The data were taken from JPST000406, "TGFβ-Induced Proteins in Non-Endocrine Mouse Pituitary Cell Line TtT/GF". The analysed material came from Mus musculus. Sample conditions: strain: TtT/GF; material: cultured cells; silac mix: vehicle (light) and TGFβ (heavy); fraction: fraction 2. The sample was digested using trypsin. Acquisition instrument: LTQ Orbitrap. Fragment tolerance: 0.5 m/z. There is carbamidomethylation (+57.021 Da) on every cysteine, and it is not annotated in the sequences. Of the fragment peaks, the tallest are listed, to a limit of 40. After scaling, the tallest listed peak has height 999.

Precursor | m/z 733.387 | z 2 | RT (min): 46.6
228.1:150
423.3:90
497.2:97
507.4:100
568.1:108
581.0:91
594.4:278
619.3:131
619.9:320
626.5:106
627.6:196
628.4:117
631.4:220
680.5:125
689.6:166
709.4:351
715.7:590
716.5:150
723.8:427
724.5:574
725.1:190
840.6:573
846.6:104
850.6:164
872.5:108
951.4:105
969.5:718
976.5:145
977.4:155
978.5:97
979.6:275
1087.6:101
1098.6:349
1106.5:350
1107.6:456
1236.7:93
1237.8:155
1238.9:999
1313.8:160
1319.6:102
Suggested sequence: VQMQEDDIQLLK[Label:13C(6)] (99%)
Modifications: a heavy SILAC label on K12 | Elemental formula: C56[13C]6H106N16O22S | Calculated mass: 1464.7590 Da | Matched intensity: 35% | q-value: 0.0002 | Taxon: Mus musculus | Order not shown by the fragments: V1-Q2
Peak identities: 507.4 = y_4; 850.6 = y_7; 979.6 = y_8; 1107.6 = y_9; 1238.9 = y_10; 619.9 = y_10++; 228.1 = b_2; 846.6 = b_7; 1087.6 = b_9; 1313.8 = b_11; 724.5 = parent-H2O++